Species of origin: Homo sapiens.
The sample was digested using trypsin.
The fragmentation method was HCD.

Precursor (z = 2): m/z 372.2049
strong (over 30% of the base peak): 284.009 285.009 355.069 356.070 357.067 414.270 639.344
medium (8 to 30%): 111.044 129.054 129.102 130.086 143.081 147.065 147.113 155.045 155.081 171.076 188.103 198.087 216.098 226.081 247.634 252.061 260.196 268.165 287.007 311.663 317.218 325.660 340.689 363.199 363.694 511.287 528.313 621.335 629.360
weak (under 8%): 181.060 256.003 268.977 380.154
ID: NTNPGIK
Certainty: 0.99
Runners-up: -
PTMs: none; Molecular formula: C31H54N10O11; Theoretical neutral mass: 742.3974 Da; Matched intensity: 38%; Organism: Homo sapiens; Residues the ladder does not order: none
What each peak is:
414.270 y4
528.313 y5
147.113 y1
216.098 b2
629.360 y6
363.694 precursor-NH3++
188.103 a2
317.218 y3
363.199 precursor-H2O++
129.102 y1-H2O
268.165 internal PGI
130.086 y1-NH3
260.196 y2
511.287 y5-NH3
198.087 b2-H2O